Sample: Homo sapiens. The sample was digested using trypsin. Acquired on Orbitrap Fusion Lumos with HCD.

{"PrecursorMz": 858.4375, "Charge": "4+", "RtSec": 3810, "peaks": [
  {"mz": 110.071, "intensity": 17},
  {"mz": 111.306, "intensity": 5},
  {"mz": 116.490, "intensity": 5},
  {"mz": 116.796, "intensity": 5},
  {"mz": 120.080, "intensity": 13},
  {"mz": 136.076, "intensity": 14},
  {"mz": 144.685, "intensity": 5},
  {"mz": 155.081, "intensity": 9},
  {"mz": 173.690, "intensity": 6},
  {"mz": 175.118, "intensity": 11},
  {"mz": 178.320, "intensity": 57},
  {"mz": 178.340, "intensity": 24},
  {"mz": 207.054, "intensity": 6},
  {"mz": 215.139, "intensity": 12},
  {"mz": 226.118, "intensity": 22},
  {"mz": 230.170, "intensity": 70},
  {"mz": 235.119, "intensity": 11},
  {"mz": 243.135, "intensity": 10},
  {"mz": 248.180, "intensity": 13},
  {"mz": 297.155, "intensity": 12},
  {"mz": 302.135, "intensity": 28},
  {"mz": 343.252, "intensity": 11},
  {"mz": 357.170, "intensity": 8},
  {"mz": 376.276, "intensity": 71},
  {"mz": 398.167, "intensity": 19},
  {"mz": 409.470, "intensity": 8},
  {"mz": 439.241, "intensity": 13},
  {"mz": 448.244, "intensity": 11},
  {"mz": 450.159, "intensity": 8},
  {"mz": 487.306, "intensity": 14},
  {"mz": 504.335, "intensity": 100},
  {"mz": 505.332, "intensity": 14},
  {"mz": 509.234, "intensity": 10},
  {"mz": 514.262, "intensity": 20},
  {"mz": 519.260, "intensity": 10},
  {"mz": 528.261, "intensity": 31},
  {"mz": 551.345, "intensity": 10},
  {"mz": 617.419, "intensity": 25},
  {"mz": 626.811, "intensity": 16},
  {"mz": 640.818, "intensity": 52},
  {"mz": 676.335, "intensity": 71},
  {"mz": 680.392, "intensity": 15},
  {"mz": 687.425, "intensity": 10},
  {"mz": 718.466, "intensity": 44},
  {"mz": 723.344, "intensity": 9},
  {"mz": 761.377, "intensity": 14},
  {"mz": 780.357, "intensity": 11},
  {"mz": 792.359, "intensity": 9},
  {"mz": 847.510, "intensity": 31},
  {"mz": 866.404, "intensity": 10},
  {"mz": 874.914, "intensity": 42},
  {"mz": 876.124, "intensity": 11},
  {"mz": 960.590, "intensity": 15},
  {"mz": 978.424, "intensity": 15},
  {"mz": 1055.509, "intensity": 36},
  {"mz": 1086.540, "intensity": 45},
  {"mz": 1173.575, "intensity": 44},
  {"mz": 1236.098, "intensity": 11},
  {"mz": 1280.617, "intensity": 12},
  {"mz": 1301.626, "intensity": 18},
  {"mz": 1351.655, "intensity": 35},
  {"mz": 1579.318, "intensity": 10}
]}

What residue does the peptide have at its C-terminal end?
Lysine [K].

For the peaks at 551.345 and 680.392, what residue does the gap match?
The interval measures 129.047 and matches glutamate (E), residue mass 129.043.

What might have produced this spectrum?
[TMT6plex]-IAHENTC[Carbamidomethyl]PQAPQDGPPGAEEAALETLQK[TMT6plex] - confident, 99%

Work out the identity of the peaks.
110.07	Imm-H
155.08	internal GP
215.14	internal TL
226.12	internal PQ
230.17	whole tag
243.14	internal LE
297.16	internal PQA
343.25	b1
376.28	y1
398.17	internal PQDG
439.24	b6-H2O++
448.24	b6++
487.31	y2-NH3
504.34	y2
519.26	b7-H2O++
528.26	b7++
551.35	b3
617.42	y3
640.82	b9++
676.34	b10++
680.39	b4
718.47	y4
847.51	y5
866.40	b14-NH3++
874.91	b14++
960.59	y6
1055.51	b7
1280.62	b9
1351.66	b10

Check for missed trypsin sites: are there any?
No missed sites.

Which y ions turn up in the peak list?
y1, y2, y3, y4, y5 and y6.

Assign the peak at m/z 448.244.
m/z 448.244 corresponds to b6++, i.e. the first 6 residues (IAHENT), charge 2+.